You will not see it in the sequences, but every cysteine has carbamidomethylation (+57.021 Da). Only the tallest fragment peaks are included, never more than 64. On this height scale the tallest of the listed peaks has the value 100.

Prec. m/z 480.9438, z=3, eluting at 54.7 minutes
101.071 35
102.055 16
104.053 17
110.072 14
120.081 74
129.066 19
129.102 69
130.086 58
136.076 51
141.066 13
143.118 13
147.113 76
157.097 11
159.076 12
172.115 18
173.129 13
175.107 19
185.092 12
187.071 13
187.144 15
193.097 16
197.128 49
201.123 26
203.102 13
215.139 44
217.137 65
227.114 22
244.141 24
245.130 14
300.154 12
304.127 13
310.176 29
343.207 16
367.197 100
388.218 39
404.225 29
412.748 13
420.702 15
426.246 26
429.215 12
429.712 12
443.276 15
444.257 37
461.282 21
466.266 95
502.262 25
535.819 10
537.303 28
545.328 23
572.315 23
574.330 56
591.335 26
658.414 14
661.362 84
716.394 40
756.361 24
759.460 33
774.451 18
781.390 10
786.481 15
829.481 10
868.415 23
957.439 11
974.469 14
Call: EIQNAVNGVKQIK
Certainty: highly likely
PTMs: none | Molecular formula: C62H109N19O20 | Calculated mass: 1439.8096 Da | Mass error: -0.0 ppm | Share of listed intensity explained: 20% | Backbone bonds with an ion: 4 of 12 | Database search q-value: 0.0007 | Organism: Homo sapiens | Order taken from the database: E1-Q3, N4-A5, N7-I12
Labelled peaks:
147.113: y1
786.481: y7
443.276: y8++
535.819: y10++
129.102: y1-H2O
130.086: y1-NH3
591.335: y11-NH3++
102.055: a1
215.139: a2
101.071: Imm-Q

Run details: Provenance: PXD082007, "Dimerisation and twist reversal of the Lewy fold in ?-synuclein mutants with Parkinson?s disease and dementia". Species sampled: Homo sapiens. Proteolysis: trypsin. Fragmented using HCD.